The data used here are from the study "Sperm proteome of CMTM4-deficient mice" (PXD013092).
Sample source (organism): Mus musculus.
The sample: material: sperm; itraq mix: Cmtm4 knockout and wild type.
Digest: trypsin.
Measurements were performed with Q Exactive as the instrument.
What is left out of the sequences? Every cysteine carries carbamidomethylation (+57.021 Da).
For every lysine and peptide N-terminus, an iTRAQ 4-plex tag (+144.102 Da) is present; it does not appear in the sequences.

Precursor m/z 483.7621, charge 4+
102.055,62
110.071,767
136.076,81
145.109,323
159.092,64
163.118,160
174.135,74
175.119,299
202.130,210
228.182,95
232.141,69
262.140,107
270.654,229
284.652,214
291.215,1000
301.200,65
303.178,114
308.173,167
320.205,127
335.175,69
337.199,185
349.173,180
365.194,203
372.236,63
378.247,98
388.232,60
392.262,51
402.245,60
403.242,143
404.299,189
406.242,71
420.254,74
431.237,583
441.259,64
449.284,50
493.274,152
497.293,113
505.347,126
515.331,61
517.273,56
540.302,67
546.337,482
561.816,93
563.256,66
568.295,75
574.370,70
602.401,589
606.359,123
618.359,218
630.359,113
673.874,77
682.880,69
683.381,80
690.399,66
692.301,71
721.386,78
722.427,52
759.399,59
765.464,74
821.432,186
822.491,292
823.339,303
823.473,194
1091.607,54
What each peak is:
  291.215 y1+
  110.071 imm. H
  431.237 b3+
  145.109 tag ion
  618.359 y8++
  284.652 b4++
  349.173 b5++
  493.274 y3+
  403.242 a3+
  606.359 y4+
  303.178 b2+
  497.293 y6++
  630.359 int. LEKD
  561.816 y7++
  683.381 y9++ iso1
  721.386 y5+
  673.874 y9-H2O++
  568.295 b4+
  406.242 y2+
  232.141 b1+
  682.880 y9++
  540.302 a4+
  102.055 imm. E
  515.331 int. LEK
  402.245 int. EK
  388.232 y2-H2O+
  517.273 int. EKD
Sequence: SAQHELEKDLSDK
Confidence: fairly confident, 90%
Runners-up: none found
Molecular formula: C74[13C]9H138N21[15N]3O28
Precursor error: -6.8 ppm
Share of listed intensity explained: 48%
Cleavages seen: 12 of 12
Protein's organism: Mus musculus